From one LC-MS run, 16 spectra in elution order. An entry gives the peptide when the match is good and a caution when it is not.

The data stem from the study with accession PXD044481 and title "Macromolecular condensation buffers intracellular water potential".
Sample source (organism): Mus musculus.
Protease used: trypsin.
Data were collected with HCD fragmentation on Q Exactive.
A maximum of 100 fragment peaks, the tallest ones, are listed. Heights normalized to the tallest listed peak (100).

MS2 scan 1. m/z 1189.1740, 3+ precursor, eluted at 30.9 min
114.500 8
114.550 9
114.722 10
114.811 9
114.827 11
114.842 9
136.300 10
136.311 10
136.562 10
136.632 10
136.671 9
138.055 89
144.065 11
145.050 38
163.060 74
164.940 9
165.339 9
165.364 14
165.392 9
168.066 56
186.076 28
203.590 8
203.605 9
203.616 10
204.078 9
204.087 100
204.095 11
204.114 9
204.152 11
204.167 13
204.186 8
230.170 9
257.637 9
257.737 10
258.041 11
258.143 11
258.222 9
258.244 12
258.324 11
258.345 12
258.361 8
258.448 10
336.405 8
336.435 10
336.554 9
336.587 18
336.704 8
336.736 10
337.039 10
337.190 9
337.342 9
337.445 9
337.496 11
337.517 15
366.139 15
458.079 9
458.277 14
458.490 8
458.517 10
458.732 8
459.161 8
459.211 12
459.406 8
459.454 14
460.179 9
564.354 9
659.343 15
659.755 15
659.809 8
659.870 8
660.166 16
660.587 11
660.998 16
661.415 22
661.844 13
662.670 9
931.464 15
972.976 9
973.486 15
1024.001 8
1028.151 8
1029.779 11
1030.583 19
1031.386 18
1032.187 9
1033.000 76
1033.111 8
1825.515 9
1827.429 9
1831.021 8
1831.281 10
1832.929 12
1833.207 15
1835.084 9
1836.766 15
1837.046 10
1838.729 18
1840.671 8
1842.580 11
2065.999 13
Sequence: no confident match

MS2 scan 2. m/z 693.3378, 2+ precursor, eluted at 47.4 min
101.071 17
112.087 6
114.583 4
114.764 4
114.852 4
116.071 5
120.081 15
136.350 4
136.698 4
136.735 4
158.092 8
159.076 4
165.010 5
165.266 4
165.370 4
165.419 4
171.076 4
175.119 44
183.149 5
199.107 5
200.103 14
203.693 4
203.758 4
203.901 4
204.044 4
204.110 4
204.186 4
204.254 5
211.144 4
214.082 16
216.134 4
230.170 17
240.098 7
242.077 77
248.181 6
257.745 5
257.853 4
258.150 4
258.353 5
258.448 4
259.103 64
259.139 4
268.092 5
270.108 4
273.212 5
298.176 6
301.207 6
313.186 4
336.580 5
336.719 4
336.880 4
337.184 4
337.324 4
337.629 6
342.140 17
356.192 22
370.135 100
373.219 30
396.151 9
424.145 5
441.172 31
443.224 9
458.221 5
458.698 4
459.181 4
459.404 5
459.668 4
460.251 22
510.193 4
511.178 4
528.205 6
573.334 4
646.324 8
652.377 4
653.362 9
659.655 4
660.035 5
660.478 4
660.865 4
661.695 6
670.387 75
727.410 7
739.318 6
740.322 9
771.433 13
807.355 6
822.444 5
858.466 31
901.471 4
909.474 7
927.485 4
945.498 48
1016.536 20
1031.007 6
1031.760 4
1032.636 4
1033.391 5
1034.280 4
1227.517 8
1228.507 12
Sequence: none found

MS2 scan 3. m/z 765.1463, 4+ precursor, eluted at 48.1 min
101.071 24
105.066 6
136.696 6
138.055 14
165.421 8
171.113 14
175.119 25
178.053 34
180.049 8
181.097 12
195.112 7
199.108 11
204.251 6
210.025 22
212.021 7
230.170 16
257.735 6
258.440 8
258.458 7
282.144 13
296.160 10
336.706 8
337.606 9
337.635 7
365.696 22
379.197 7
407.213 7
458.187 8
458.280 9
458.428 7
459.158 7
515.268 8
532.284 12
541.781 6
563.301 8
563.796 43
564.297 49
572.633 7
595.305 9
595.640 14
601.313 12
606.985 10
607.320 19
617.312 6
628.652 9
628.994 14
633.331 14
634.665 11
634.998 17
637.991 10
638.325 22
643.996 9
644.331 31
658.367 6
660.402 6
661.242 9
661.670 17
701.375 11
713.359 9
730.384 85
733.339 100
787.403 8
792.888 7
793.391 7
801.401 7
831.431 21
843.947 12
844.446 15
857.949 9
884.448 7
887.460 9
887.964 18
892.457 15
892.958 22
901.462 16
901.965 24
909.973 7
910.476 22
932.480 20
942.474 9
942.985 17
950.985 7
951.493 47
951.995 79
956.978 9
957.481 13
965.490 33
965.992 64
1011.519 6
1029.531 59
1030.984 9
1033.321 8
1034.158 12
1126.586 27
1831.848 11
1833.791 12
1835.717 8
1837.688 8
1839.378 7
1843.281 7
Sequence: no reliable match

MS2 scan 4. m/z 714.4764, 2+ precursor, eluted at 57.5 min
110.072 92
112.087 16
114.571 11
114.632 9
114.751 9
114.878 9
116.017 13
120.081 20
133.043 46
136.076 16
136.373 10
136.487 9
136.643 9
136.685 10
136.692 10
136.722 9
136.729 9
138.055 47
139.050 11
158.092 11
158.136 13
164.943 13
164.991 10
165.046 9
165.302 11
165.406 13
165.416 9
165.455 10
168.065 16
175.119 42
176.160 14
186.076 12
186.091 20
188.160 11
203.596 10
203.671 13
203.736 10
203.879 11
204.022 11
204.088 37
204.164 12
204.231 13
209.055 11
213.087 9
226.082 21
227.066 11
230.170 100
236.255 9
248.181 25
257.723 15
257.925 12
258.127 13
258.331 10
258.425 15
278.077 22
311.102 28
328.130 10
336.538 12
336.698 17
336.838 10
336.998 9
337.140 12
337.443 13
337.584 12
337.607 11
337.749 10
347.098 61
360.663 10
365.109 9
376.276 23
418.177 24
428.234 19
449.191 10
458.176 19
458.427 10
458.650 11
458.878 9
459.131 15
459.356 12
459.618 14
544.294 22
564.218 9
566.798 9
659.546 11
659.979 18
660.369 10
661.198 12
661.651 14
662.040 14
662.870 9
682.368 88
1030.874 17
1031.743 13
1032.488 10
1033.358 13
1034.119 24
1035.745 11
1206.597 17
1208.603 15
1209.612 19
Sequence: none found

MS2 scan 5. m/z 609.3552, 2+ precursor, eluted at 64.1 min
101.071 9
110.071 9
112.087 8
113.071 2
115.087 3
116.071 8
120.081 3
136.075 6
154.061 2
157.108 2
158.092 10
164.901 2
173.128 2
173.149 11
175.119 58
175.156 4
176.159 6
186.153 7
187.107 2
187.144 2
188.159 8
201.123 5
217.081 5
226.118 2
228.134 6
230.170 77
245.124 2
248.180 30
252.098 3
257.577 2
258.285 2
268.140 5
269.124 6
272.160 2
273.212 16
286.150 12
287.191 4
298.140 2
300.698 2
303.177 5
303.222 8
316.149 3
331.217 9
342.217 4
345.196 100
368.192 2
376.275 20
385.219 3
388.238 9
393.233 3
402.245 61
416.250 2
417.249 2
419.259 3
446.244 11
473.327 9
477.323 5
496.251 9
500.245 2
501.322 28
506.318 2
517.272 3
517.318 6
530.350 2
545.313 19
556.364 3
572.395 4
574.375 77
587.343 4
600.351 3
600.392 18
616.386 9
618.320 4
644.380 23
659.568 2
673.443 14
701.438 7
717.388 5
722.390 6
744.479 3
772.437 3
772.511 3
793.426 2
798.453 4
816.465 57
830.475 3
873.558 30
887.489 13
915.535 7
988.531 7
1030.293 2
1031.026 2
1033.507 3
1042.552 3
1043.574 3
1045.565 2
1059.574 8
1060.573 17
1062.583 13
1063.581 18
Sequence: (+229.16)-TGLVTDVQR - near certain
Peak assignments: Q immonium 101.071 | R-17 immonium 112.087 | y1-18 157.108 | y1-17 158.092 | y1 175.119 | whole tag 230.170 | y2-17 286.150 | VTD-18 internal 298.140 | y2 303.177 | a1 303.222 | VTD internal 316.149 | b1 331.217 | y3-17 385.219 | b2 388.238 | y3 402.245 | a3 473.327 | y4-17 500.245 | b3 501.322 | y4 517.272 | a4 572.395 | precursor-18^2 600.351 | b4 600.392 | y5 618.320 | a5 673.443 | b5 701.438 | y6 717.388 | b6-18 798.453 | b6 816.465 | y7 830.475 | y8 887.489 | b7 915.535

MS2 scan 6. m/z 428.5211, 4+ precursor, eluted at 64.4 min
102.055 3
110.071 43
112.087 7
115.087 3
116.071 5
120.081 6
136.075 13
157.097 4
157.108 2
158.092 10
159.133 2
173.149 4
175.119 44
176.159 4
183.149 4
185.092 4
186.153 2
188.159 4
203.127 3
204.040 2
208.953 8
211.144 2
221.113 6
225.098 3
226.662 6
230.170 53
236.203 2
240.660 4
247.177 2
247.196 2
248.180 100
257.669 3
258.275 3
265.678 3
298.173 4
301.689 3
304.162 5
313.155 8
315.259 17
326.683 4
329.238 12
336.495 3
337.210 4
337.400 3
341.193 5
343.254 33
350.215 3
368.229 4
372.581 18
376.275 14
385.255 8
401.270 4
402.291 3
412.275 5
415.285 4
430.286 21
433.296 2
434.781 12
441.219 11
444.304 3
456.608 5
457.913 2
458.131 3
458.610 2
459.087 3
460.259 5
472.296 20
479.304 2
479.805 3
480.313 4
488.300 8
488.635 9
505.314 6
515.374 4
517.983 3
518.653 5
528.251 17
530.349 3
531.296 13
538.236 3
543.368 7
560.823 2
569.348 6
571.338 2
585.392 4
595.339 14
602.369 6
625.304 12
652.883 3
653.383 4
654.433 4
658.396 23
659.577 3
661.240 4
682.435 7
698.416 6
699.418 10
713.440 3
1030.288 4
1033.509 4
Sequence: no confident match

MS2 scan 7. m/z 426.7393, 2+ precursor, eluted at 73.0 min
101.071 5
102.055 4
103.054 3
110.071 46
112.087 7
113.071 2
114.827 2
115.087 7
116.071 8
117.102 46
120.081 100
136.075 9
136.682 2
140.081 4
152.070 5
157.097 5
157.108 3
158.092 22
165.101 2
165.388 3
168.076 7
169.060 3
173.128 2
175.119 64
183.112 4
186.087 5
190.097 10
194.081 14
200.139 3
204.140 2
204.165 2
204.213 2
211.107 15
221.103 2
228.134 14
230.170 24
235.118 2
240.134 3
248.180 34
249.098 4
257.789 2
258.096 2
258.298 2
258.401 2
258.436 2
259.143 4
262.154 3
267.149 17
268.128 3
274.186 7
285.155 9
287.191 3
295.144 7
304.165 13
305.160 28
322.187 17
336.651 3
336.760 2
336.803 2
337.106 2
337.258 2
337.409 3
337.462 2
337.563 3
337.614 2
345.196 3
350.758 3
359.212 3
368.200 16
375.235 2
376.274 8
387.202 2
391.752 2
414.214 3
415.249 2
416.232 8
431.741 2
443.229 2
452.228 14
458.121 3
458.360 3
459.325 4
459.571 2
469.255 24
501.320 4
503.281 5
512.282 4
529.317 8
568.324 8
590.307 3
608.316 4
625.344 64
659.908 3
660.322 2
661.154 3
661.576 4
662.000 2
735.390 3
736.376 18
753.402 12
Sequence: none found

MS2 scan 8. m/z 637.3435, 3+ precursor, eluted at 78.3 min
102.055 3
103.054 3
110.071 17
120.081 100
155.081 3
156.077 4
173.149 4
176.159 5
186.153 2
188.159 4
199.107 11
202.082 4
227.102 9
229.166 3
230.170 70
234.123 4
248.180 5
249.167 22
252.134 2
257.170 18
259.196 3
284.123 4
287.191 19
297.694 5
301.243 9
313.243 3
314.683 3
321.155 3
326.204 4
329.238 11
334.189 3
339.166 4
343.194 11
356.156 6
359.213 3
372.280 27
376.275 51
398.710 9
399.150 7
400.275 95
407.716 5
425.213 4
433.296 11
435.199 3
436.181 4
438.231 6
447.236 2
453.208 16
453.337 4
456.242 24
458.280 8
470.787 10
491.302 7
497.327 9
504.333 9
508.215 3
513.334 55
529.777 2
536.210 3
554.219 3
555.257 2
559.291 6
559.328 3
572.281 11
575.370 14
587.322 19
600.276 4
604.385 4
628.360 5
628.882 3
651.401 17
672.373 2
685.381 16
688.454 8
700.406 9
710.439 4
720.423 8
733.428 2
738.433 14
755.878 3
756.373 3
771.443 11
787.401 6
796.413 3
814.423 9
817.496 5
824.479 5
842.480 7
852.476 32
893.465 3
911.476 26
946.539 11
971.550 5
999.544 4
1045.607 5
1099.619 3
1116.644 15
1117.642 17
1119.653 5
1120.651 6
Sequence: (+229.16)-GLPPGSNFPEGDHK(+229.16) - near certain
Peak assignments: E immonium 102.055 | H immonium 110.071 | F immonium 120.081 | PG internal 155.081 | PE-28 internal 199.107 | SN internal 202.082 | PE internal 227.102 | whole tag 230.170 | PPG internal 252.134 | y2^2 257.170 | a1 259.196 | PEG internal 284.123 | b1 287.191 | y3^2 314.683 | y4-18^2 334.189 | PPGS internal 339.166 | y4^2 343.194 | PGSN internal 356.156 | a2 372.280 | y1 376.275 | y5-18^2 398.710 | PEGD internal 399.150 | b2 400.275 | y5^2 407.716 | y6-18^2 447.236 | PPGSN internal 453.208 | y6^2 456.242 | b3 497.327 | y2 513.334 | y7^2 529.777 | PEGDH internal 536.210 | PPGSNF internal 600.276 | y3 628.360 | b5 651.401 | y4 685.381 | a6 710.439 | b6-18 720.423 | b6 738.433 | y12^2 755.878 | y12^2 iso1 756.373 | y5-18 796.413 | y5 814.423 | a7 824.479 | b7 852.476 | y6-18 893.465 | y6 911.476 | a8 971.550 | b8 999.544
Likely interfering peptide: (+229.16)-VEEIAAGK(+229.16) (2+, m/z 637.89): y2 433.296 | b2 458.280 | y3 504.333 | y4 575.370 | b3 587.322 | y5 688.454 | b4 700.406 | b5 771.443 | y6 817.496 | b6 842.480 | y7 946.539

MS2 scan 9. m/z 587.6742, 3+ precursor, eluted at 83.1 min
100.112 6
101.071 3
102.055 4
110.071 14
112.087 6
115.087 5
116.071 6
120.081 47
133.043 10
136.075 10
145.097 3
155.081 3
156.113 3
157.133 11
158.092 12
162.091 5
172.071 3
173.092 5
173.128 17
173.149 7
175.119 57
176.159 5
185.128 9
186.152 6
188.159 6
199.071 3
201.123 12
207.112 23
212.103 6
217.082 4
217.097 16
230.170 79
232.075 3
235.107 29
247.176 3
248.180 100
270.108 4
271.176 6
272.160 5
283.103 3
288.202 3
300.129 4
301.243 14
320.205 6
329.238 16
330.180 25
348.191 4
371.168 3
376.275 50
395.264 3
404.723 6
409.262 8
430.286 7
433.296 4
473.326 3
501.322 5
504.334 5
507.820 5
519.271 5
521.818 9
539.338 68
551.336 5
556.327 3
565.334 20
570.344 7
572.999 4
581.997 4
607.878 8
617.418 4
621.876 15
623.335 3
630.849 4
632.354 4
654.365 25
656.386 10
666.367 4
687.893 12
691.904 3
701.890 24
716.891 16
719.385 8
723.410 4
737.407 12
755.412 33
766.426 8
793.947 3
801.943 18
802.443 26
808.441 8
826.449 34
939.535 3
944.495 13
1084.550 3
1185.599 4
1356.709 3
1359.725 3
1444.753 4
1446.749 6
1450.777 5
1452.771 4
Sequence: unidentified

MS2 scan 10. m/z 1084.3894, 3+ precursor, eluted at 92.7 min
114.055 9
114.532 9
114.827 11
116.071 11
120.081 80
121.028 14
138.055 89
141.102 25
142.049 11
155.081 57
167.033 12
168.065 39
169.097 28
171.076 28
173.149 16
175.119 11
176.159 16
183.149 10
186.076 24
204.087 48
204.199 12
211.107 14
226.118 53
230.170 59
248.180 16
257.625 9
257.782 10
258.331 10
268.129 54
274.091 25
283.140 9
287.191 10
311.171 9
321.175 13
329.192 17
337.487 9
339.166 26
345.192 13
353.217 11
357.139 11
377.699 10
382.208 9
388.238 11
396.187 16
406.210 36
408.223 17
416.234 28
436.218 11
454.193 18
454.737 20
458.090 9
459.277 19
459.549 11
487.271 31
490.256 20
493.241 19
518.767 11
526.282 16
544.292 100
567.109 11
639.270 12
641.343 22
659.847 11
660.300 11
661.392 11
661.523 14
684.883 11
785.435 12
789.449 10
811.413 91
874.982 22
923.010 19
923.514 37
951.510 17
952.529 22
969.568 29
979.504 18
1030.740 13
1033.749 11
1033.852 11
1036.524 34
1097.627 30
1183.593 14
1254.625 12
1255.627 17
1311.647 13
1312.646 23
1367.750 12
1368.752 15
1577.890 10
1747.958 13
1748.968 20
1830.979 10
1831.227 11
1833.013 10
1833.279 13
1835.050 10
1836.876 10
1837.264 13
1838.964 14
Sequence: none found

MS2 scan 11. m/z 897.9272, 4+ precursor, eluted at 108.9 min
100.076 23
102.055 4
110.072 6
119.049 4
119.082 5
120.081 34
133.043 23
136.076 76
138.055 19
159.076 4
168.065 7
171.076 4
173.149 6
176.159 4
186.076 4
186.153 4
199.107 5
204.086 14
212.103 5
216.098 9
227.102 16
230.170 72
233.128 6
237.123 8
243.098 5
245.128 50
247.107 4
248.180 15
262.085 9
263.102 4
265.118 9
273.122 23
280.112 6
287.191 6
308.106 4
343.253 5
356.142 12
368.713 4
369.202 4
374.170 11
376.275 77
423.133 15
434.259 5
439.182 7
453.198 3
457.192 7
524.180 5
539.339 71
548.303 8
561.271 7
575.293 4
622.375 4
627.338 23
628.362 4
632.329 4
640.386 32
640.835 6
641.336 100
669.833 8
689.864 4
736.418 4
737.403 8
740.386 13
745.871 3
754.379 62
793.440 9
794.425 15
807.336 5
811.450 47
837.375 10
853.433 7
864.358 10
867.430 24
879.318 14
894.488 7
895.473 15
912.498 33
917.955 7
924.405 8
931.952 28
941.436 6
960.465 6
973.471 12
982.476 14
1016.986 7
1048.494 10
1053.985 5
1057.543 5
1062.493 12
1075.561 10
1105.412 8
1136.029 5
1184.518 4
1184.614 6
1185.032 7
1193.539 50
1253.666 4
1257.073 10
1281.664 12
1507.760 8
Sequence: no peptide assigned

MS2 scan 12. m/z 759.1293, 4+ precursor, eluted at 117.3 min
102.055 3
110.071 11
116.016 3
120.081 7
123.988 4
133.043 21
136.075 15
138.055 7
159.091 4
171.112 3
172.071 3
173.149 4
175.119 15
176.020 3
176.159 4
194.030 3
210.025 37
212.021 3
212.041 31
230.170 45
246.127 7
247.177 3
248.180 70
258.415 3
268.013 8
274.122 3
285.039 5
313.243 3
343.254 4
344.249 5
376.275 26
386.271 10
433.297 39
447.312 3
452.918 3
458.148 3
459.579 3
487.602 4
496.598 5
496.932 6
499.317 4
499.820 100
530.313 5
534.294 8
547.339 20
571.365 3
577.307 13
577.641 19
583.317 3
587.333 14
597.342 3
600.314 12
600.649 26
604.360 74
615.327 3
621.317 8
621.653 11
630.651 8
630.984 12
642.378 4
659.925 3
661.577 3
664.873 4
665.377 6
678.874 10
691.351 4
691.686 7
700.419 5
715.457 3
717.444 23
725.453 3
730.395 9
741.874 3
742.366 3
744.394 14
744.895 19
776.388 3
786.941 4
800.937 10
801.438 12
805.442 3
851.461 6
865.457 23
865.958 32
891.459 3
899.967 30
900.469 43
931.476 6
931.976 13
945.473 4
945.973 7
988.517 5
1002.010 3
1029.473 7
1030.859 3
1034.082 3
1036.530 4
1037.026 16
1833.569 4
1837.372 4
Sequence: unassigned

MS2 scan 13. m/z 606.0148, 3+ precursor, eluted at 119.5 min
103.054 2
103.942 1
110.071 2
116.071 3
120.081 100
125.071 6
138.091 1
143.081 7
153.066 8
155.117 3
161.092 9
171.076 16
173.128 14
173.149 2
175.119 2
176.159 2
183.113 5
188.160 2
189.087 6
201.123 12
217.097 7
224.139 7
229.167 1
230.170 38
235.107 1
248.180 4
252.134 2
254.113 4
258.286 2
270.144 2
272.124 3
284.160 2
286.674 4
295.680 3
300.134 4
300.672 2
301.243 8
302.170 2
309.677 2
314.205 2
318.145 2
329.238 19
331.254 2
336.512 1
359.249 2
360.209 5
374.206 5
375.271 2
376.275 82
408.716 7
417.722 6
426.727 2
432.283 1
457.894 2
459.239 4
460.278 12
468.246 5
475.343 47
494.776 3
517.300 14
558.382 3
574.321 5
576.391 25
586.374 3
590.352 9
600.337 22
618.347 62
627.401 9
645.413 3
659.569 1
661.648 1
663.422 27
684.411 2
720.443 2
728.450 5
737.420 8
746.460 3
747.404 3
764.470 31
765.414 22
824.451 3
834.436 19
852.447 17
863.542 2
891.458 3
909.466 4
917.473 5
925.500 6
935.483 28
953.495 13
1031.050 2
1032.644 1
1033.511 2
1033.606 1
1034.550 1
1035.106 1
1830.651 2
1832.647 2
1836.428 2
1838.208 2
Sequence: (+229.16)-VMGTFSTVTSTVK(+229.16) - near certain
Peak assignments: F immonium 120.081 | ST-28 internal 161.092 | ST-18 internal 171.076 | TV-28 internal 173.128 | TV-18 internal 183.113 | ST internal 189.087 | TV internal 201.123 | FS-18 internal 217.097 | whole tag 230.170 | FS internal 235.107 | TVT-18 internal 284.160 | a1 301.243 | TVT internal 302.170 | b1 329.238 | y1-17 359.249 | y1 376.275 | a2 432.283 | b2 460.278 | y2 475.343 | b3 517.300 | y3-18 558.382 | y3 576.391 | a4 590.352 | precursor-17^3 600.337 | b4 618.347 | y4-18 645.413 | y4 663.422 | a5 737.420 | y5-18 746.460 | b5-18 747.404 | y5 764.470 | b5 765.414 | a6 824.451 | b6-18 834.436 | b6 852.447 | y6 863.542 | a7 925.500 | b7-18 935.483 | b7 953.495 | y8-18 1033.606 | b8-18 1034.550

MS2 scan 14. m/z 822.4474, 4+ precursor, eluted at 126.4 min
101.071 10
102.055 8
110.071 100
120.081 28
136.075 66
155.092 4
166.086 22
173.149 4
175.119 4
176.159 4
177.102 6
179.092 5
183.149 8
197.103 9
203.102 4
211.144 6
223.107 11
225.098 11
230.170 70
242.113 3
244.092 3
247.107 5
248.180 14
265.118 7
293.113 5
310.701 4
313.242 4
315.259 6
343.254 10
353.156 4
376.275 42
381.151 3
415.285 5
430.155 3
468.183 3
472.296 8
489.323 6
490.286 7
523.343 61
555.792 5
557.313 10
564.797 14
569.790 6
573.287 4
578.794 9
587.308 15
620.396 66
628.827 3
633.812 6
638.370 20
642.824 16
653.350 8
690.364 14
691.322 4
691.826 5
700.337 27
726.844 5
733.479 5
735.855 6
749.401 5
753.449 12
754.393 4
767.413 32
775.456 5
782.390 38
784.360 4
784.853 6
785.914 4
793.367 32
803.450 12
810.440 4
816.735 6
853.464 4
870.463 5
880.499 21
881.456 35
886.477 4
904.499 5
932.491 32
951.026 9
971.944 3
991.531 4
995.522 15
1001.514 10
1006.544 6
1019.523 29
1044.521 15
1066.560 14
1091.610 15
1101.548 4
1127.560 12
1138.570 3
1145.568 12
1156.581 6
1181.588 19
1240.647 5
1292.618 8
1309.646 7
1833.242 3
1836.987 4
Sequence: unknown

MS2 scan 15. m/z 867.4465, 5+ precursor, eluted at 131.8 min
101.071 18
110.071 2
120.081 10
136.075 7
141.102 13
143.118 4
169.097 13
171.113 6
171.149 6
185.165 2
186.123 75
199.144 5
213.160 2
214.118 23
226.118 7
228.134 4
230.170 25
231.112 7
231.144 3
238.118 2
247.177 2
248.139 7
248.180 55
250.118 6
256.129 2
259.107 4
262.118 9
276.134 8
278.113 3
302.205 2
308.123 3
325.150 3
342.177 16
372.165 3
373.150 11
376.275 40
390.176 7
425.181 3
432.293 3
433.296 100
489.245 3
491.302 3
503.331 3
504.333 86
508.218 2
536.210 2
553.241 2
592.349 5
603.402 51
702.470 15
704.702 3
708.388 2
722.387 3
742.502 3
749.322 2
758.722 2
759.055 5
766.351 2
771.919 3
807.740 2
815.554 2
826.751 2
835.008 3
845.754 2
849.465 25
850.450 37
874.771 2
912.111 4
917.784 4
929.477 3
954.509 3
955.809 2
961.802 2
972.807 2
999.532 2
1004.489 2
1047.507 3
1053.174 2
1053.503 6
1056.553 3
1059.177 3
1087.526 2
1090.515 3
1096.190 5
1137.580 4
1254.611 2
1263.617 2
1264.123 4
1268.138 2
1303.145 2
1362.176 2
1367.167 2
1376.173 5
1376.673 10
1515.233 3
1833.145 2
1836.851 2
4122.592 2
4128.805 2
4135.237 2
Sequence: no confident match

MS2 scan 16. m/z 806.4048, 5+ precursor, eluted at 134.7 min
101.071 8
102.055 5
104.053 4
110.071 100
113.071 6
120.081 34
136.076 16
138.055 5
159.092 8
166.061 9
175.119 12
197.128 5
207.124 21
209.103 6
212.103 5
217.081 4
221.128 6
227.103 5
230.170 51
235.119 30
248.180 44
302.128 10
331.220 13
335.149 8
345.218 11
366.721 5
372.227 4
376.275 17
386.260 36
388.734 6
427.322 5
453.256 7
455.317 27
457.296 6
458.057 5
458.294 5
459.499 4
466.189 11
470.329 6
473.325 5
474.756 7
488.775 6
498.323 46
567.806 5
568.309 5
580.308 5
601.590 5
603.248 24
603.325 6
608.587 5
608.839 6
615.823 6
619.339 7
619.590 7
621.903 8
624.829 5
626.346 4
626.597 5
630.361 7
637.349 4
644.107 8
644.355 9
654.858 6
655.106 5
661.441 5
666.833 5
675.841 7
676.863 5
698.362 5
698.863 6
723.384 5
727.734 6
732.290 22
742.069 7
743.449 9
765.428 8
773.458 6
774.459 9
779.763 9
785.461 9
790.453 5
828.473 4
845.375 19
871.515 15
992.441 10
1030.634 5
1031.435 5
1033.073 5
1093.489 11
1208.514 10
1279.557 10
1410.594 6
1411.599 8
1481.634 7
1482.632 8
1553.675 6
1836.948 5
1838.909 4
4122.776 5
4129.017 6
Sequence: none found